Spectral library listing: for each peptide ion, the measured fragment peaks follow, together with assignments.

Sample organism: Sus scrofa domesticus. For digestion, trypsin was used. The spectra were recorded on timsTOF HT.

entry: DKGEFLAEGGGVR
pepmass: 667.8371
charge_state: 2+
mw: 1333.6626
peakList:
  - [430.190, 3, "b4"]
  - [467.732, 1]
  - [574.290, 3, "y6"]
  - [584.298, 1]
  - [645.337, 5, "y7"]
  - [651.319, 1]
  - [659.334, 2, "parent-17^2+"]
  - [758.418, 6, "y8"]
  - [890.421, 1, "b8"]
  - [905.478, 6, "y9"]
  - [906.493, 1]
  - [1034.525, 1, "y10"]
  - [1091.546, 14, "y11"]
  - [1219.630, 3, "y12"]
  - [1255.630, 2]
  - [1316.657, 10]
  - [1334.666, 100, "parent"]
Confidence in the match: 99%